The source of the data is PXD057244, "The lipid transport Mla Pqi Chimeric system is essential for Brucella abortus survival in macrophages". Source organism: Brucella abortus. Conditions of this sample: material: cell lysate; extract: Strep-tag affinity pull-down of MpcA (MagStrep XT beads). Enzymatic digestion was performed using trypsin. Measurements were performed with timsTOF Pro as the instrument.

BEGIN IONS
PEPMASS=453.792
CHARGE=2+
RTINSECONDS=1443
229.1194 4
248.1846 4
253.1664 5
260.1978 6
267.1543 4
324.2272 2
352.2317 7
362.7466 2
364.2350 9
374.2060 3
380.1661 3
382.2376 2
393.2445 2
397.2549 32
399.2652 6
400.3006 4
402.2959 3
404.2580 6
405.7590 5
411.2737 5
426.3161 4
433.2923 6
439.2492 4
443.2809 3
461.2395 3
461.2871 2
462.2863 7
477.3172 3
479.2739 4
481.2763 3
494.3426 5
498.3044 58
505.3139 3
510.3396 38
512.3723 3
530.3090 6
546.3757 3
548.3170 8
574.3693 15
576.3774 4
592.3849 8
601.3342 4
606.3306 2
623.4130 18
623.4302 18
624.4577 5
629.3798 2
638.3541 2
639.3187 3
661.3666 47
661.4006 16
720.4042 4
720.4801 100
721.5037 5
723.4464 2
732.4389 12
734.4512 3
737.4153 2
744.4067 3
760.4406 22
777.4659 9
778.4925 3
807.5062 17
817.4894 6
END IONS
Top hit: VSPIIHIK
Est. probability: 0.99
Competing matches: none found
Elemental formula: C43H75N11O10; Theoretical neutral mass: 905.5698 Da; Precursor neutral mass: 905.569 Da
Peak annotations: 260.1978 is y2 | 324.2272 is int(PII) | 352.2317 is y6-NH3++ | 364.2350 is int(IIH) | 397.2549 is y3 | 404.2580 is y7++ | 461.2871 is int(PIIH) | 477.3172 is int(IIHI) | 510.3396 is y4 | 574.3693 is int(PIIHI) | 623.4302 is y5 | 629.3798 is b6-H2O | 720.4801 is y6 | 807.5062 is y7